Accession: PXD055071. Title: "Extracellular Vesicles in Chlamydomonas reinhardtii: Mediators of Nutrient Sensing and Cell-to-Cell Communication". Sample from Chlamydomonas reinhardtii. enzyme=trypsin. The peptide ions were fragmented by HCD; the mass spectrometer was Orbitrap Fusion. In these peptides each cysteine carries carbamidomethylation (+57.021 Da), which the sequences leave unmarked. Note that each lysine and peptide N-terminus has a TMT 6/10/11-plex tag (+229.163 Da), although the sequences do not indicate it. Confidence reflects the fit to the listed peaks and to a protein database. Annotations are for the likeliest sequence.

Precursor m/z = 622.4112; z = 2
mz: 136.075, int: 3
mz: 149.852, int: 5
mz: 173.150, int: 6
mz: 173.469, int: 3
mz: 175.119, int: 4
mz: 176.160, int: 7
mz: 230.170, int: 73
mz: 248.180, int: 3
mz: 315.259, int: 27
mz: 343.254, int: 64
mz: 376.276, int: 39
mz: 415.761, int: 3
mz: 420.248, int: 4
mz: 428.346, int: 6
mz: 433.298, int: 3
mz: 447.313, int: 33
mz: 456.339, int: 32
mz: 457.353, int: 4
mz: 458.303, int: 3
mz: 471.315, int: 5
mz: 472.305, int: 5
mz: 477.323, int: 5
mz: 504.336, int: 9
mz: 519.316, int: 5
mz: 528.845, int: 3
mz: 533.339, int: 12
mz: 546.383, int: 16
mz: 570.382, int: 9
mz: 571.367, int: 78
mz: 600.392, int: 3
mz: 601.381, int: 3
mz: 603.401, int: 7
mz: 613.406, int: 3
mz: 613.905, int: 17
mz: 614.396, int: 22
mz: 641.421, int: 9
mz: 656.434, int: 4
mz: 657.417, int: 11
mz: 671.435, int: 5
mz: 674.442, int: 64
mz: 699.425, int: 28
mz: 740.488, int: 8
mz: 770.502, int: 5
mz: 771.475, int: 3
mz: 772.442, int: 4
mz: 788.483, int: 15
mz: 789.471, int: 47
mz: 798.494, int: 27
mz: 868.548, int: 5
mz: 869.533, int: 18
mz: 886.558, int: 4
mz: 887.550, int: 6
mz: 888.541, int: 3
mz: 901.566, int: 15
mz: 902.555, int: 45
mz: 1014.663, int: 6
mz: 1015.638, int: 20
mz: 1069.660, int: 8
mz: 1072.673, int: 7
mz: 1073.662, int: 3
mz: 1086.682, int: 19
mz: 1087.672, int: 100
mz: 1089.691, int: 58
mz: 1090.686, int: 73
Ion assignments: 376.276 (y1), 504.336 (y2), 603.401 (y3), 674.442 (y4), 788.483 (y5), 901.566 (y6), 343.254 (b1), 456.339 (b2), 570.382 (b3), 641.421 (b4), 740.488 (b5), 868.548 (b6), 656.434 (y4-H2O), 657.417 (y4-NH3), 315.259 (a1), 428.346 (a2), 613.406 (parent-H2O^2+), 230.170 (whole tag)
Proposed peptides:
#1 LINAVQK (very strong)
Chemical formula: C51[13C]8H104N12[15N]2O14 | Matched intensity: 35% | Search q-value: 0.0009 | Protein: Phospholipid scramblase (CHLRE_03g186350v5, A0A2K3DY16) | Location: 491-497 | Observed mass: 1242.808 Da | Stretches of unproven order: none